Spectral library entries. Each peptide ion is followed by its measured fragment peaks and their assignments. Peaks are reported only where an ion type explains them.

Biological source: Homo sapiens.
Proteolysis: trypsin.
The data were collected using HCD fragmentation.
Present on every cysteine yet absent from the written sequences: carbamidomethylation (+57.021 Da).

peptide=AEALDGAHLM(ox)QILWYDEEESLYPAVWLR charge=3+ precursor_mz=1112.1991
110.07 ... 381 Imm-H / 136.08 ... 1556 Imm-Y / 141.10 ... 378 PA-CO internal / 158.09 ... 232 y1-NH3 / 159.09 ... 1387 Imm-W / 169.10 ... 431 PA internal / 173.09 ... 234 a2 / 175.12 ... 1976 y1 /
201.09 ... 498 b2 / 217.08 ... 257 ES internal / 245.07 ... 409 DE internal / 261.12 ... 293 LM(ox) internal / 268.16 ... 459 PAV internal / 272.12 ... 347 b3 / 279.10 ... 248 YD internal / 288.20 ... 1163 y2 /
332.16 ... 308 YPA internal / 374.12 ... 339 DEE internal / 457.25 ... 465 y3-NH3 / 474.28 ... 4397 y3 / 573.35 ... 345 y4 / 741.44 ... 10000 y6 / 904.50 ... 7183 y7 / 1017.58 ... 1394 y8 /
1104.61 ... 2178 y9 / 1153.53 ... 456 b11 / 1233.65 ... 1036 y10 / 1266.60 ... 1015 b12 / 1379.70 ... 1139 b13 / 1380.69 ... 1150 y22-H2O²⁺
Confidence: 0.99